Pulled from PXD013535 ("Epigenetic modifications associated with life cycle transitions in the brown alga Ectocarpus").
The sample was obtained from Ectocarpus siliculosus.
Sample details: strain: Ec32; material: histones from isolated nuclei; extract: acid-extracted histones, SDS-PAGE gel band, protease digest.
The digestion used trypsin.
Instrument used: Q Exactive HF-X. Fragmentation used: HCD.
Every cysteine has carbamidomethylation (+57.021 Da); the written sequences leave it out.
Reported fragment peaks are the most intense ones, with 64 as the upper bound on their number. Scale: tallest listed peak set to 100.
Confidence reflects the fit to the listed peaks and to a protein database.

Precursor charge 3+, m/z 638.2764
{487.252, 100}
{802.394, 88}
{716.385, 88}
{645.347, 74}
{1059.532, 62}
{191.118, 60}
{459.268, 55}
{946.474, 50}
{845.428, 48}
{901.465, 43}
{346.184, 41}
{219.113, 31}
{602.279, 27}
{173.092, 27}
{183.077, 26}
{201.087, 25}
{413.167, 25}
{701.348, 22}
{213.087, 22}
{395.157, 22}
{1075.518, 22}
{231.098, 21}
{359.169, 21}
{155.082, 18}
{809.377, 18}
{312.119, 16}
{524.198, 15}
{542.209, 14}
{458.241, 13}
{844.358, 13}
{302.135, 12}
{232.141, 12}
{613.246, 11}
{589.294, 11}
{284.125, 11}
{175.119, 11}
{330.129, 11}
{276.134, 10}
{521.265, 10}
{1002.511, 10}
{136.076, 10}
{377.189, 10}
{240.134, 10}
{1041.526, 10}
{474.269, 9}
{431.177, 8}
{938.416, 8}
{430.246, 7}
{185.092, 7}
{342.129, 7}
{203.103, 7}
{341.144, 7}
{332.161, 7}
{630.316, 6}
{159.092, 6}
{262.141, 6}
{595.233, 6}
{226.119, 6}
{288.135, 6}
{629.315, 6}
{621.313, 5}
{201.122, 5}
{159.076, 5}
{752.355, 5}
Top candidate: NFHDTTGAMEGYDAVER - 90%
Modified residues: none | Intensity explained: 6% | Cleavages seen: 7 of 16 | Source protein: Microtubule-associated protein EB1 (Esi_0107_0056, D7FHD5) | Measured neutral mass: 1911.807 Da | Stretches of unproven order: N1-A8, A14-E16
What each peak is:
809.377	y7
844.358	b8
589.294	y5
175.119	y1
136.076	imm. Y
474.269	y4
938.416	y8
752.355	y6
Further peaks fit a co-eluting peptide: EAETEAWINGR (2+, m/z 638.30): b2 201.087, y2 232.141, b3 330.129, y3 346.184, b4 431.177, y4 459.268, y5 645.347, y6 716.385, y7 845.428, y8 946.474, y9 1075.518